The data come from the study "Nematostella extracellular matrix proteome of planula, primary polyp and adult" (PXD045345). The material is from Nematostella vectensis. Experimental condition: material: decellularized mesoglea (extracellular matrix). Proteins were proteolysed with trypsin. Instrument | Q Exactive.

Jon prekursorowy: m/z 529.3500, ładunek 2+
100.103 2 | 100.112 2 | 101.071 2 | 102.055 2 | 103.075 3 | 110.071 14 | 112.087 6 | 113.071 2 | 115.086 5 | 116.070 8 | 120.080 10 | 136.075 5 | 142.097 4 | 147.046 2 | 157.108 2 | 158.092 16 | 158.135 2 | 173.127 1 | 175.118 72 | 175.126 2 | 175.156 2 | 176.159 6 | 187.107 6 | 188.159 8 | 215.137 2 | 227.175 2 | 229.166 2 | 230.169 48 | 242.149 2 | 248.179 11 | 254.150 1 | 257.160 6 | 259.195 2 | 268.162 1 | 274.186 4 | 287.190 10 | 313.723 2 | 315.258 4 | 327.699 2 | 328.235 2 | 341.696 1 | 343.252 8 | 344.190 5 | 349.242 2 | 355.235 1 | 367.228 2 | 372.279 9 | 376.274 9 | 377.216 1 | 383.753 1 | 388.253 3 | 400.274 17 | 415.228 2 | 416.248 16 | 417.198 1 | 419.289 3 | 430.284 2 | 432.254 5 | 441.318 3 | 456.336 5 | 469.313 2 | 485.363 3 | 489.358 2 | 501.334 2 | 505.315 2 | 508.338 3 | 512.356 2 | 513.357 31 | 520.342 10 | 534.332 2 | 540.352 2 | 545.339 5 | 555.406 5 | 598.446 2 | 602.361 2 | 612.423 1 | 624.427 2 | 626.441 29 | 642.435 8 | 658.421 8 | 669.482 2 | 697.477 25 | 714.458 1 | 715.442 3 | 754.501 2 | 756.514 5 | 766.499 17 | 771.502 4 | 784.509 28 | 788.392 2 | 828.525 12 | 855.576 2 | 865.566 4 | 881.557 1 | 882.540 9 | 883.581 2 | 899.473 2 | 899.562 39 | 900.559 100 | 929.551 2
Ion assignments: 175.118 y(1) +R, 274.186 y(2) +V, 432.254 y(4) +AS, 545.339 y(5) +L, 658.421 y(6) +L, 771.502 y(7) +L, 287.190 b(1) +[+229.1629]-G, 400.274 b(2) +L, 513.357 b(3) +L, 626.441 b(4) +L, 697.477 b(5) +A, 784.509 b(6) +S, 883.581 b(7) +V, 157.108 y(1)-H2O, 158.092 y(1)-NH3, 257.160 y(2)-NH3, 344.190 y(3)-NH3, 415.228 y(4)-NH3, 766.499 b(6)-H2O, 865.566 b(7)-H2O, 259.195 a(1), 372.279 a(2), 485.363 a(3), 598.446 a(4), 669.482 a(5), 756.514 a(6), 855.576 a(7), 520.342 p-H2O++, 187.107 internal-SV, 227.175 internal-LL, 112.087 Imm-R-NH3, 230.169 intact tag
Rank 1: [+229.1629]-GLLLASVR
Probability: 0.99
Other possibilities: n/a
Molecular formula: C45[13C]4H89N12[15N]O12
Bonds covered: 7 of 7
Protein: 3-methyl-2-oxobutanoate dehydrogenase (2-methylpropanoyl-transferring) (NEMVEDRAFT_v1g222088, A7T476)
Position in protein: 153-160
Protein's organism: Nematostella vectensis
Observed mass: 1056.685 Da